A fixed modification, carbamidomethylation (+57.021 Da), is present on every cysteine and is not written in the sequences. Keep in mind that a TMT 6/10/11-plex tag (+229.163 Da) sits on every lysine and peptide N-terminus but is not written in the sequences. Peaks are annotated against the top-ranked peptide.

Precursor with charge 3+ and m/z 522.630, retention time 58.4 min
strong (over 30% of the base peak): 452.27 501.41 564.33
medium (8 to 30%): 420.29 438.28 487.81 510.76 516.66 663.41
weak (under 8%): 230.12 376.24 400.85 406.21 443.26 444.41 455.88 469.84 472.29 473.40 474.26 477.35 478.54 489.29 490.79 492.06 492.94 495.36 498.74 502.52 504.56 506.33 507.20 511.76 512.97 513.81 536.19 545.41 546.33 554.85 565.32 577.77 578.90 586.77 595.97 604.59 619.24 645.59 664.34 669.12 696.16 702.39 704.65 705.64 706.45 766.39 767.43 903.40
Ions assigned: 501.41 b6++, 564.33 y3+, 452.27 b5++, 663.41 y4+, 516.66 precursor-H2O+++, 477.35 y2+, 766.39 b4+, 376.24 y1+, 545.41 b7++, 565.32 y3+ isotope, 400.85 y5++, 443.26 b5-H2O++, 619.24 b3+, 664.34 y4+ isotope, 903.40 b5+, 767.43 b4+ isotope, 478.54 y2+ isotope
Putative peptide: EIM(+15.99)FHVSTK (confidence 99%)
PTMs: oxidation on M3; Theoretical neutral mass: 1564.8689 Da; Bond coverage: 6 of 8; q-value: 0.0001

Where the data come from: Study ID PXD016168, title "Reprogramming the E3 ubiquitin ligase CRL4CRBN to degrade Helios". The specimen is from Homo sapiens. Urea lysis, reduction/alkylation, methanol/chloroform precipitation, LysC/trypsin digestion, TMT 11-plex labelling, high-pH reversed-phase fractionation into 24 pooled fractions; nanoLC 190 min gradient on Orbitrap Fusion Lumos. Sample details: run type: fraction series; strain: Jurkat; material: cells; health: T-cell acute lymphoblastic leukemia cell line; time: 4 hours; tmt channels: vehicle (DMSO) x3, ALV1 1 µM, ALV2 1 µM; fraction: 6. Proteins were subjected to digestion with trypsin. Mass spectrometer: Orbitrap Fusion Lumos. Fragmentation method: CID. Low-resolution MS/MS; allow 0.5 m/z on fragment masses.